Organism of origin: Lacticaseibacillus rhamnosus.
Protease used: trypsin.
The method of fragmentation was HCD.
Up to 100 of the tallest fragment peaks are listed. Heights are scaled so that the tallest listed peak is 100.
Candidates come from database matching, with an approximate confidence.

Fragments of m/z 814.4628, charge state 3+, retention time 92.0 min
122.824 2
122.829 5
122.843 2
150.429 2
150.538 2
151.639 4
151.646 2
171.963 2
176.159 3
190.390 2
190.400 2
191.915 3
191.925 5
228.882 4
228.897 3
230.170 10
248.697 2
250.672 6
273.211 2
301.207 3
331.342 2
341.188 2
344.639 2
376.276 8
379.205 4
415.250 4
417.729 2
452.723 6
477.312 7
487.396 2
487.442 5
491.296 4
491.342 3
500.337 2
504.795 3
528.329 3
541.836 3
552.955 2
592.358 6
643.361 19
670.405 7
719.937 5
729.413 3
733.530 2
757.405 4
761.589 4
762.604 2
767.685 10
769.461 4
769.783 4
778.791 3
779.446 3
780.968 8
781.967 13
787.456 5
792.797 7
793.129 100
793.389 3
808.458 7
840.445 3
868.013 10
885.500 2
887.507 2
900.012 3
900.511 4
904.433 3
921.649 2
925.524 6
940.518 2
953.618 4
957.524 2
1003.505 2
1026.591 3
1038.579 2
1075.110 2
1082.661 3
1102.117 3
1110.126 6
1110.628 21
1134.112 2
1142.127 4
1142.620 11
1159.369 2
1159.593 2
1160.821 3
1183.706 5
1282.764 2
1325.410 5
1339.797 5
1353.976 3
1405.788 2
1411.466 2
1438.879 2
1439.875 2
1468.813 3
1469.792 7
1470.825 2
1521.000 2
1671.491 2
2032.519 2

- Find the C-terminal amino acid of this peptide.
  K (lysine).

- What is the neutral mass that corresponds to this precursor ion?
  Mass (neutral) 2440.367 Da, computed as (m/z − 1.00728) × 3.

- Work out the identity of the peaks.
  intact tag = 230.170 | a1 = 273.211 | b1 = 301.207 | y1 = 376.276 | b2 = 415.250 | y4(2+) = 477.312 | a3 = 500.337 | b3 = 528.329 | y5(2+) = 541.836 | y6(2+) = 592.358 | b4 = 643.361 | y8(2+) = 670.405 | y9(2+) = 719.937 | a5 = 729.413 | y2 = 733.530 | b5 = 757.405 | y10(2+) = 769.461 | p-CH4SO(3+) = 793.129 | p-H2O(3+) = 808.458 | b6-CH4SO = 840.445 | y12-CH4SO(2+) = 868.013 | y12(2+) = 900.012 | y12(2+) 13C = 900.511 | b6 = 904.433 | y13-CH4SO(2+) = 925.524 | y4 = 953.618 | y13(2+) = 957.524 | b7 = 1003.505 | b8-CH4SO = 1038.579 | y5 = 1082.661 | b9 = 1159.593 | y6 = 1183.706 | y7 = 1282.764 | y8 = 1339.797 | y9 = 1438.879 | y9 13C = 1439.875

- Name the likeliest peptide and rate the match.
  [+229.1629]-ANLN[+0.9840]NM[+15.9949]VVGVTEGYK[+229.1629]K[+229.1629]
Probability: 99%

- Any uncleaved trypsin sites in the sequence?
  1, after K15.

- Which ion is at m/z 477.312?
  The peak at m/z 477.312 belongs to y4(2+), i.e. the last 4 residues (GYKK), charge 2+.